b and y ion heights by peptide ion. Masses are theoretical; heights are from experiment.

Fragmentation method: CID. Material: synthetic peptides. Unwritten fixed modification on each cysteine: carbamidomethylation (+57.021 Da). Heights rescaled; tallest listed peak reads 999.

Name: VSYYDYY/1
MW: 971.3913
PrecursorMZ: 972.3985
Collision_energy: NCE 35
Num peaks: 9
345.145 20 y2
350.171 30 b3
460.171 10 y3
513.234 80 b4
623.235 80 y4
628.261 340 b5
786.298 150 y5
791.325 999 b6
873.330 30 y6

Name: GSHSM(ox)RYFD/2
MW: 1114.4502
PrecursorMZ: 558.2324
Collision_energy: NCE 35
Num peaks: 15
281.113 60 y2
282.120 70 b3
336.648 10 b6^2
369.152 50 b4
418.179 140 b7^2
444.177 10 y3
486.206 829 y7^2
491.714 999 b8^2
516.187 30 b5
529.722 60 y8^2
600.278 60 y4
672.288 30 b6
747.313 80 y5
834.345 320 y6
835.352 210 b7

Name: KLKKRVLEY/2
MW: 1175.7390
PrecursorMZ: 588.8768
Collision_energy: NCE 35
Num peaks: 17
182.081 10 y1
242.186 70 b2
311.124 10 y2
370.281 60 b3
377.277 10 b6^2
433.819 280 b7^2
468.287 220 y7^2
498.376 999 b4
524.829 420 y8^2
654.477 40 b5
679.377 160 y5
753.546 50 b6
807.472 310 y6
866.630 90 b7
935.567 390 y7
995.672 20 b8
1048.651 210 y8